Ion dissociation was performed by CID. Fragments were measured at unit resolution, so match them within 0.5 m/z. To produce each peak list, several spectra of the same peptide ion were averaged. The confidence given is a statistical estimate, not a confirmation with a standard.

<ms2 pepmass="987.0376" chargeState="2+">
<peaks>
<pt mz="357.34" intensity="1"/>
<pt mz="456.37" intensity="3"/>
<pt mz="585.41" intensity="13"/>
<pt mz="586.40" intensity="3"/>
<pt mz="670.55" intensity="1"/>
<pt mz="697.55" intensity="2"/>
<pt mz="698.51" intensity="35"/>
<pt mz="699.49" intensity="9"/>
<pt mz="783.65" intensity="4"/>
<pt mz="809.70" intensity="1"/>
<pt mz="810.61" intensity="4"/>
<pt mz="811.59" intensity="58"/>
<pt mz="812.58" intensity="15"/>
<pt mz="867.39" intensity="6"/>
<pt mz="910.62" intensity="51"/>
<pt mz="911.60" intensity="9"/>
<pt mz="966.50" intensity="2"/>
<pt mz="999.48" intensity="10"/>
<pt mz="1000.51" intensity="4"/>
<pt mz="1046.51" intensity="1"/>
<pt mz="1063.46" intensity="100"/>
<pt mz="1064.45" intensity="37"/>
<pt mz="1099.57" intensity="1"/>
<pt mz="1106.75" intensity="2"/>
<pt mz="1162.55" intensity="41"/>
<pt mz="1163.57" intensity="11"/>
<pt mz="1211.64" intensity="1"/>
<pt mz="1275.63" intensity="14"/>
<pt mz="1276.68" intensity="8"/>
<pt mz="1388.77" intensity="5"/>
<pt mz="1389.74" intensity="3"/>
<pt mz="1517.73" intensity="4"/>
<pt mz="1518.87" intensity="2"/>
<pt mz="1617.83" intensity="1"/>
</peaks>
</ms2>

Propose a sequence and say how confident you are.
[iTRAQ4plex]-IVVELIVPVAC[Carbamidomethyl]EQGM[Oxidation]R, high, 99%

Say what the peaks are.
357.34: b(2) | 456.37: b(3) | 585.41: b(4) | 586.40: b(4) M+1 | 698.51: b(5) | 699.49: b(5) M+1 | 783.65: a(6) | 811.59: b(6) | 812.58: b(6) M+1 | 867.39: y(7) | 910.62: b(7) | 911.60: b(7) M+1 | 1046.51: y(9)-NH3 | 1063.46: y(9) | 1064.45: y(9) M+1 | 1106.75: b(9) | 1162.55: y(10) | 1163.57: y(10) M+1 | 1275.63: y(11) | 1276.68: y(11) M+1 | 1388.77: y(12) | 1389.74: y(12) M+1 | 1517.73: y(13) | 1518.87: y(13) M+1

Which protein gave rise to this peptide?
Elongation factor Tu, chloroplastic (TUFA, P17745), residues 441 to 456.